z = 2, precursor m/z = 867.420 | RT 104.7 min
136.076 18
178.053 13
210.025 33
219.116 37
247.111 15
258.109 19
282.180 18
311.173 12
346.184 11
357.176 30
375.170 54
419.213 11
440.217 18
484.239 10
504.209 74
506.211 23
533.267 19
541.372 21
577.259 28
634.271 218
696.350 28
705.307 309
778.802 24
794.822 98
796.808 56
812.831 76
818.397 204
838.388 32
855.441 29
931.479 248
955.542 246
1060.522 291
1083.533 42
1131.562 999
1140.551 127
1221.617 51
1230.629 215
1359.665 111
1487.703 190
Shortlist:
* M(ox)VQEVAELIAGAC(cam)GGGR | 99%
Calculated monoisotopic mass: 1732.8236 Da; Share of listed intensity explained: 76%; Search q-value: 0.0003; Source protein: AB hydrolase-1 domain-containing protein (CHLRE_06g278119v5, A0A2K3DNW7); Position in protein: 457-473; Species: Chlamydomonas reinhardtii; Measured neutral mass: 1732.825 Da; Residues whose order the peaks leave open: M1-V2, G14-R17
Annotated peaks:
219.116 a2
247.111 b2
258.109 internal QE
311.173 b3-64
346.184 y4
357.176 internal VQE
375.170 b3
440.217 b4-64
504.209 b4
506.211 y5
577.259 y6
634.271 y7
705.307 y8
818.397 y9
931.479 y10
1060.522 y11
1083.533 b10-17
1131.562 y12
1140.551 b11-17
1230.629 y13
1359.665 y14

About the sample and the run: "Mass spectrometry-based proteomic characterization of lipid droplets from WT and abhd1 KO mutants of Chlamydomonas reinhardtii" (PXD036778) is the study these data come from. The specimen is from Chlamydomonas reinhardtii. Lipid droplets isolated by sucrose gradient flotation from French-press lysed N-starved cells, detergent and salt washed, trypsin digested, nanoLC-MS/MS on Q Exactive HF, label-free. Conditions of this sample: material: isolated lipid droplets; treatment: nitrogen starvation; genotype: abhd1-1 knockout. Digestion of the proteins employed trypsin. The mass spectrometer was Q Exactive HF.